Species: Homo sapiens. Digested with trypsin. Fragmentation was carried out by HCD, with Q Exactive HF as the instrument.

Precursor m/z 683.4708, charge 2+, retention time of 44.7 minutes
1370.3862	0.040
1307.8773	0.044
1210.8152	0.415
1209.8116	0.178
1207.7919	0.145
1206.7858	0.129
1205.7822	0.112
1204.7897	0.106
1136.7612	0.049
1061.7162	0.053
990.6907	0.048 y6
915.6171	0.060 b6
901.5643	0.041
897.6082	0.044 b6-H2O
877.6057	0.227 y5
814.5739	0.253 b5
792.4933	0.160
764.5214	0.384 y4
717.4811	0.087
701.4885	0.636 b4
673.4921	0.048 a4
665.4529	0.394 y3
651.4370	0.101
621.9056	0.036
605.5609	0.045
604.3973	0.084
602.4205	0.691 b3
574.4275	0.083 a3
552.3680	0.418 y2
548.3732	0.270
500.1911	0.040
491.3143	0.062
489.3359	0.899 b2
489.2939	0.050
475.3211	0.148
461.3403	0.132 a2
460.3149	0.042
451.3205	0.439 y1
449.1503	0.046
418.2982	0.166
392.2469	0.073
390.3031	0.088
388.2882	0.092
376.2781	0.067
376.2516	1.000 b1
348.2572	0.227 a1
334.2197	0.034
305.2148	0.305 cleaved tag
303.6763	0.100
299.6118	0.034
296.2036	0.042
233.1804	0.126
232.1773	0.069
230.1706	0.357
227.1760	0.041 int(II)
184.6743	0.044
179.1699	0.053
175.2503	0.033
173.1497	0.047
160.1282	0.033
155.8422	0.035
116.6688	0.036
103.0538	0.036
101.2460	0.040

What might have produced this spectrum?
(tmtpro)-AIIVLTK(tmtpro)
Certainty: very strong

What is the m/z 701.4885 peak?
Ion b4 is the peak at m/z 701.4885: the first 4 residues (AIIV), charge 1+.

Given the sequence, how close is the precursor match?
The deviation from the calculated m/z of 683.4699 is +1.3 ppm.

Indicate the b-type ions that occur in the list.
b1, b2, b3, b4, b5 and b6.